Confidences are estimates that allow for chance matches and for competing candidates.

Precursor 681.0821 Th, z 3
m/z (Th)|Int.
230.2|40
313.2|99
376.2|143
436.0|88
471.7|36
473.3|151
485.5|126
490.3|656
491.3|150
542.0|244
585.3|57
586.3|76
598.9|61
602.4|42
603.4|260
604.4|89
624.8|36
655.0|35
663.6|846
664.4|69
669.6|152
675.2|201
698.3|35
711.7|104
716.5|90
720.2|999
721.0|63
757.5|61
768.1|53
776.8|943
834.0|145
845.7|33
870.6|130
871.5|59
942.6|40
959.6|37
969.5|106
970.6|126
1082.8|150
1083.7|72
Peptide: [TMT6plex]-IGDEIIVINELLNK[TMT6plex] [99%]
Modifications: a TMT 6/10/11-plex tag on the N-terminus and a TMT 6/10/11-plex tag on K14 | Molecular formula: C87[13C]8H163N19[15N]2O27 | Monoisotopic mass: 2040.2236 Da | Cleavages seen: 9 of 13 | Order not shown by the fragments: I1-I5
Matched peaks: 376.2 [y1], 490.3 [y2], 603.4 [y3], 716.5 [y4], 845.7 [y5], 959.6 [y6], 757.5 [b5], 870.6 [b6], 436.0 [b6(2+)], 969.5 [b7], 485.5 [b7(2+)], 1082.8 [b8], 542.0 [b8(2+)], 598.9 [b9(2+)], 663.6 [b10(2+)], 720.2 [b11(2+)], 776.8 [b12(2+)], 834.0 [b13(2+)], 473.3 [y2-NH3], 942.6 [y6-NH3], 675.2 [parent-H2O(3+)], 491.3 [y2 M+1], 604.4 [y3 M+1], 871.5 [b6 M+1], 1083.7 [b8 M+1]

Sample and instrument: Species sampled: Homo sapiens. Sample conditions: fraction: 17. Proteolytic enzyme: trypsin. Spectra were acquired by CID fragmentation; the instrument was Orbitrap Fusion Lumos. Fragments were measured at unit resolution, so match them within 0.5 m/z.